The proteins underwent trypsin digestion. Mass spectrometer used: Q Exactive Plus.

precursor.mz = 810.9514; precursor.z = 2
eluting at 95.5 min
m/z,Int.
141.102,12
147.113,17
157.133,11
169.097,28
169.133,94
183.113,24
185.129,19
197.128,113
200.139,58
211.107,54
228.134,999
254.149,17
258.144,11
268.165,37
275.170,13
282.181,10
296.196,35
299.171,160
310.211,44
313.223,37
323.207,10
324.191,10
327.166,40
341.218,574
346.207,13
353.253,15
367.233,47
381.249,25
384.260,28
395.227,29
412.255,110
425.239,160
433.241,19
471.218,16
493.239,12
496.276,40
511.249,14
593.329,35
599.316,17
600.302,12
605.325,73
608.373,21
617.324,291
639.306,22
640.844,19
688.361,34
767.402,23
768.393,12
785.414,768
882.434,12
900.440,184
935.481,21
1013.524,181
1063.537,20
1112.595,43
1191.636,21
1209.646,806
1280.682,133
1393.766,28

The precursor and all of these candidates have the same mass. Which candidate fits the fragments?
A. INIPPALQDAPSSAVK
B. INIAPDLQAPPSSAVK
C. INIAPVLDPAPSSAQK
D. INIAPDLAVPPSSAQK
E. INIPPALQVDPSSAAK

C: INIAPVLDPAPSSAQK. Matched b and y fragment ions: 6 for A, 10 for B, 19 for C, 14 for D and 6 for E.

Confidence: 99%
Ions assigned: 141.102 AP-CO internal, 147.113 y_1, 157.133 IA-CO internal, 169.097 AP internal, 169.133 PV-CO internal, 185.129 IA internal, 197.128 PV internal, 200.139 a_2, 211.107 b_2-NH3, 228.134 b_2, 258.144 y_2-NH3, 268.165 APV internal, 275.170 y_2, 282.181 IAP internal, 299.171 NIA internal, 310.211 PVL internal, 313.223 a_3, 323.207 b_3-H2O, 324.191 b_3-NH3, 341.218 b_3, 346.207 y_3, 381.249 IAPV internal, 384.260 a_4, 395.227 b_4-NH3, 412.255 b_4, 425.239 PVLD internal, 433.241 y_4, 471.218 PSSAQ internal, 511.249 PAPSSA internal, 593.329 PVLDPA internal, 599.316 y_6-H2O, 600.302 y_6-NH3, 605.325 y_12++, 608.373 b_6, 617.324 y_6, 640.844 y_13++, 688.361 y_7, 767.402 y_8-H2O, 768.393 y_8-NH3, 785.414 y_8, 882.434 y_9-H2O, 900.440 y_9, 1013.524 y_10, 1112.595 y_11, 1191.636 y_12-H2O, 1209.646 y_12, 1280.682 y_13, 1393.766 y_14